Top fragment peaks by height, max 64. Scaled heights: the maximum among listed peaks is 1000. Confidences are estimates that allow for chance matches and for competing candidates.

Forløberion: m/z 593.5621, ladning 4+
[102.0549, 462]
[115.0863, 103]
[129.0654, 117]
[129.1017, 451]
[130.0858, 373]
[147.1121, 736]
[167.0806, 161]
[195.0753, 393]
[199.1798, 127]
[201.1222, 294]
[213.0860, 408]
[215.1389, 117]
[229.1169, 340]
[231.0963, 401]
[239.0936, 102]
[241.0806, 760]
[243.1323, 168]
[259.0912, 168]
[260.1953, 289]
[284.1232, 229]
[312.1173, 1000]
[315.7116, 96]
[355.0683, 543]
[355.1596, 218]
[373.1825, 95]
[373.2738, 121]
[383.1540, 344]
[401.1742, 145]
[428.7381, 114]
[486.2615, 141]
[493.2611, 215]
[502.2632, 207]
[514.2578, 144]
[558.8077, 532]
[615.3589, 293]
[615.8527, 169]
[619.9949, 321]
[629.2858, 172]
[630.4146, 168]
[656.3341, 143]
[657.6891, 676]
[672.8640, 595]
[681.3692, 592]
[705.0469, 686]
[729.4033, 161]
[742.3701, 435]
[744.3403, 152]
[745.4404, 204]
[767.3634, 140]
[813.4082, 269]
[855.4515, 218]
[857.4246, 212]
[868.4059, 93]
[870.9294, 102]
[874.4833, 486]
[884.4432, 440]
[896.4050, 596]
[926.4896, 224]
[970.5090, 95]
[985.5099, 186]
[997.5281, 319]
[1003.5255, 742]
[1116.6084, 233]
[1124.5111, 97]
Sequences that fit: {"EEAALRDEIDLLEEDKEILK": "99%"}
Modified residues: none | Formula: C102H171N25O39 | Error: +1.1 ppm | Bonds covered: 13 of 19 | Observed mass: 2370.219 Da
Identified fragments: 147.1121 (y1); 260.1953 (y2); 630.4146 (y5); 315.7116 (y5²⁺); 745.4404 (y6); 874.4833 (y7); 1003.5255 (y8); 502.2632 (y8²⁺); 1116.6084 (y9); 558.8077 (y9²⁺); 672.8640 (y11²⁺); 729.4033 (y12²⁺); 619.9949 (y15³⁺); 657.6891 (y16³⁺); 681.3692 (y17³⁺); 705.0469 (y18³⁺); 259.0912 (b2); 742.3701 (b19³⁺); 129.1017 (y1-H2O); 130.0858 (y1-NH3); 428.7381 (y7-H2O²⁺); 985.5099 (y8-H2O); 493.2611 (y8-H2O²⁺); 241.0806 (b2-H2O); 312.1173 (b3-H2O); 383.1540 (b4-H2O); 767.3634 (b7-H2O); 896.4050 (b8-H2O); 1124.5111 (b10-H2O); 102.0549 (a1); 231.0963 (a2); 201.1222 (internal-ID-CO); 215.1389 (internal-EI-CO); 229.1169 (internal-ID); 243.1323 (internal-EI); 401.1742 (internal-RDE); 514.2578 (internal-LRDE)

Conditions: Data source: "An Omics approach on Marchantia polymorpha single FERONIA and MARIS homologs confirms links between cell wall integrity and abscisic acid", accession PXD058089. The sample was obtained from Marchantia polymorpha. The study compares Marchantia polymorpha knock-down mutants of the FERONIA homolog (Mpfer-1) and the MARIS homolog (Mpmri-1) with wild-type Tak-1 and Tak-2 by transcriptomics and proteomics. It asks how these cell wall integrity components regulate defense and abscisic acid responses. The sample: run type: fraction series; material: thallus with rhizoids; pooled conditions: Tak-1, Tak-2, Mpfer-1, Mpmri-1; extract: strong cation exchange fractionation; fraction: SCX fraction 8. Digestion was done with trypsin. The instrument in this experiment was Q Exactive Plus; ions were fragmented by HCD.